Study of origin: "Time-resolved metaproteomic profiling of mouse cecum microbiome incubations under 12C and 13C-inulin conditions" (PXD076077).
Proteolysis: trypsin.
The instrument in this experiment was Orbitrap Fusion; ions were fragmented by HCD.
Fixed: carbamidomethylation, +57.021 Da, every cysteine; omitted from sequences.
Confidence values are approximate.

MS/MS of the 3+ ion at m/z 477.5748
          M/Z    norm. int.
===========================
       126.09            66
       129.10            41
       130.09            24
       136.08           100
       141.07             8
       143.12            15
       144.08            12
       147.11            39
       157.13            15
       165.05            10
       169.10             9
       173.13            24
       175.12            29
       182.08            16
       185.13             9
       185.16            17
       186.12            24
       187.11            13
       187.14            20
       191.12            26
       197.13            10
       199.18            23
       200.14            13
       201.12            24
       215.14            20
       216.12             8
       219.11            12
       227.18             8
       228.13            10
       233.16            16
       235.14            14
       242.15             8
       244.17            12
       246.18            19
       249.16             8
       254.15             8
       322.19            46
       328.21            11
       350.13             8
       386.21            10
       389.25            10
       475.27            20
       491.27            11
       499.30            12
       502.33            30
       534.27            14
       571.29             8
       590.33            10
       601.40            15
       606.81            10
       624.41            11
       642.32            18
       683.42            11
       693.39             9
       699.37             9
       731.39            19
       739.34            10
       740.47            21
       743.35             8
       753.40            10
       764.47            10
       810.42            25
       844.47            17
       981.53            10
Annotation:
mz,ion
147.11,y1 +K
246.18,y2 +V
731.39,y6
844.47,y7 +L
981.53,y8 +H
491.27,y8(2+)
571.29,y9(2+) +C
606.81,y10(2+) +A
642.32,y11(2+) +A
219.11,b2 +FA
129.10,y1-H2O
130.09,y1-NH3
191.12,a2
Candidate: FAACHLLNEEVK - high
Modified residues: only the fixed ones
Molecular formula: C63H99N17O19S
Theoretical neutral mass: 1429.7024 Da
Precursor mass error: +0.1 ppm
Precursor neutral mass: 1429.703 Da